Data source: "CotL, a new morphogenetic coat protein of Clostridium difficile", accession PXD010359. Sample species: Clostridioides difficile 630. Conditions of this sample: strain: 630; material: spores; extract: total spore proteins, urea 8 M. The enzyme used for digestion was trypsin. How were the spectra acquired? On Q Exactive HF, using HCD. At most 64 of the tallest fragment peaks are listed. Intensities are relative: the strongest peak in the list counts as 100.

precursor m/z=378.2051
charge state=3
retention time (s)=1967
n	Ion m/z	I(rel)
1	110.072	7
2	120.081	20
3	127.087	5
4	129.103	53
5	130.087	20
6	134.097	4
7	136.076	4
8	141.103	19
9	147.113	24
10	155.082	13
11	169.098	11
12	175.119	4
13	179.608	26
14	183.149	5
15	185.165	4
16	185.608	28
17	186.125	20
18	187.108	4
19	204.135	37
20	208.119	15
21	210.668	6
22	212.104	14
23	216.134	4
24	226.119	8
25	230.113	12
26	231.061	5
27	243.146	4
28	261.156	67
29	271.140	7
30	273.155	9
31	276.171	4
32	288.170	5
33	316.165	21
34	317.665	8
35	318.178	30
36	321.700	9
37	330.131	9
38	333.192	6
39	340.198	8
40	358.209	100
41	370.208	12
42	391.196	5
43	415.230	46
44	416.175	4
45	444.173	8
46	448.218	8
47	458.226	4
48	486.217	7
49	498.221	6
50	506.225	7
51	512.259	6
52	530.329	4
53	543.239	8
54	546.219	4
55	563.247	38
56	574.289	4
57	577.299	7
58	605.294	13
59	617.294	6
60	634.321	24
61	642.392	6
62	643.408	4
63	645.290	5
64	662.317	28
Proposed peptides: {"(cam)-FKDDVIPGGK": "65%", "FK(cam)DDVIPGGK": "5%"}
The doubt is over which residue is modified.
Peak identities (top candidate): 120.081 is imm F, 127.087 is int. PG-CO, 129.103 is y1-H2O, 130.087 is y1-NH3, 147.113 is y1, 155.082 is int. PG, 179.608 is y4 2+, 186.125 is y2-H2O, 187.108 is y2-NH3, 204.135 is y2, 212.104 is int. PGG, 231.061 is int. DD, 243.146 is y3-H2O, 261.156 is y3, 316.165 is b2-NH3, 330.131 is int. DDV, 333.192 is b2, 340.198 is y4-H2O, 358.209 is y4, 448.218 is b3, 458.226 is int. KDDV, 546.219 is b4-NH3, 563.247 is b4, 634.321 is a5, 645.290 is b5-NH3, 662.317 is b5